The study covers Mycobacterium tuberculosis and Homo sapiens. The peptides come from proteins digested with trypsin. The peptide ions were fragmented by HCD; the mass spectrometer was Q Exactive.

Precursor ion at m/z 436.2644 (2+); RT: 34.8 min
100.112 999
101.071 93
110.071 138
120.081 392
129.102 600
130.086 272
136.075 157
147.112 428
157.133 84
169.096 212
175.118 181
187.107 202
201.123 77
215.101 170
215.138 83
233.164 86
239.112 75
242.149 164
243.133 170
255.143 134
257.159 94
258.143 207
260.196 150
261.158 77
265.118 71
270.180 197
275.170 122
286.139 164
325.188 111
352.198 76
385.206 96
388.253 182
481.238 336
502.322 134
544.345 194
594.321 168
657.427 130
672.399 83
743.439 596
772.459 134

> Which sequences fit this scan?
VDLGVLQK (0.99)

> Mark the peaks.
101.071: Q immonium, 129.102: y1-H2O, 130.086: y1-NH3, 147.112: y1, 187.107: a2, 215.101: b2, 257.159: y2-H2O, 258.143: y2-NH3, 270.180: int LGV, 275.170: y2, 286.139: int DLG, 385.206: b4, 388.253: y3, 544.345: y5, 657.427: y6, 772.459: y7